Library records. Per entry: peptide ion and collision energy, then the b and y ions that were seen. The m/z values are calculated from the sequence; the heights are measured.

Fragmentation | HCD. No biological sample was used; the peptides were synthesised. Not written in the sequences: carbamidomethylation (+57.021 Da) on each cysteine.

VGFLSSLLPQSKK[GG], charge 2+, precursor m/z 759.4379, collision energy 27
-----
261.156 6% = y1,
304.166 16% = b3,
389.251 11% = y2,
417.250 5% = b4,
476.283 8% = y3,
504.282 3% = b5,
591.314 3% = b6,
604.341 1% = y4,
607.859 3% = y10++,
681.393 3% = y11++,
701.394 100% = y5,
704.398 9% = b7,
709.904 3% = y12++,
814.478 27% = y6,
817.482 10% = b8,
927.562 11% = y7,
1014.594 17% = y8,
1101.626 28% = y9,
1214.710 6% = y10
-----

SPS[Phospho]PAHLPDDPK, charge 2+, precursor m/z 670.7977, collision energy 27
-----
147.113 5% = y1,
185.092 5% = b2,
244.166 100% = y2,
352.090 1% = b3,
359.193 3% = y3,
411.211 4% = y7++,
495.256 13% = y9++,
571.272 13% = y5,
578.755 11% = y10++,
657.239 3% = b6,
684.356 5% = y6,
770.323 7% = b7,
821.415 7% = y7,
982.403 3% = b9,
989.505 12% = y9,
1097.430 40% = b10
-----

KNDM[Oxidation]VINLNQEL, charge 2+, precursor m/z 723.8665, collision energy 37
-----
132.102 48% = y1,
261.145 6% = y2,
358.172 20% = b3,
359.184 11% = b6++,
389.203 7% = y3,
416.205 10% = b7++,
472.747 17% = b8++,
503.246 4% = y4,
505.208 24% = b4,
529.769 5% = b9++,
593.798 15% = b10++,
604.276 100% = b5,
658.319 2% = b11++,
717.360 79% = b6,
831.403 97% = b7,
944.487 33% = b8,
1058.530 19% = b9,
1186.589 3% = b10
-----

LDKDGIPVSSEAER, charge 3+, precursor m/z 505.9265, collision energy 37
-----
175.119 19% = y1,
229.118 2% = b2,
304.162 3% = y2,
357.213 6% = b3,
370.203 3% = b7++,
375.199 22% = y3,
437.717 5% = y8++,
472.240 7% = b4,
504.241 12% = y4,
529.262 9% = b5,
591.273 24% = y5,
642.346 19% = b6,
678.305 100% = y6,
739.398 1% = b7,
777.374 18% = y7,
874.427 10% = y8
-----

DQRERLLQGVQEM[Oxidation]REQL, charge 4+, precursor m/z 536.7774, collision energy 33
-----
132.102 21% = y1,
229.117 2% = b5+++,
244.093 2% = b2,
343.172 2% = b5++,
347.193 3% = b8+++,
366.200 2% = b9+++,
399.714 1% = b6++,
456.257 10% = b7++,
520.286 16% = b8++,
545.304 5% = y4,
548.797 100% = b9++,
585.969 3% = b14+++,
598.331 42% = b10++,
628.983 9% = b15+++,
634.339 1% = y15+++,
662.360 13% = b11++,
671.669 13% = b16+++,
692.340 4% = y5,
726.881 3% = b12++,
821.382 4% = y6,
949.441 2% = y7
-----

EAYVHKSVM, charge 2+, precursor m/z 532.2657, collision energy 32
-----
150.058 65% = y1,
201.087 51% = b2,
249.127 16% = y2,
301.160 19% = y5++,
336.159 2% = y3,
350.694 18% = y6++,
364.150 26% = b3,
432.226 23% = y7++,
457.740 5% = b8++,
463.219 2% = b4,
464.254 59% = y4,
467.744 16% = y8++,
600.278 8% = b5,
601.313 100% = y5,
700.381 31% = y6,
728.373 9% = b6,
815.405 12% = b7,
863.444 22% = y7,
914.473 3% = b8,
934.482 3% = y8
-----

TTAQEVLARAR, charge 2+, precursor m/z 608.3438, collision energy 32
-----
175.119 99% = y1,
203.103 61% = b2,
246.156 24% = y2,
343.227 35% = y6++,
402.198 27% = b4,
407.748 9% = y7++,
471.778 36% = y8++,
473.294 23% = y4,
485.769 8% = b9++,
507.296 100% = y9++,
531.241 23% = b5,
557.820 45% = y10++,
685.447 42% = y6,
814.489 41% = y7,
942.548 27% = y8,
970.532 54% = b9,
1013.585 51% = y9,
1041.569 31% = b10
-----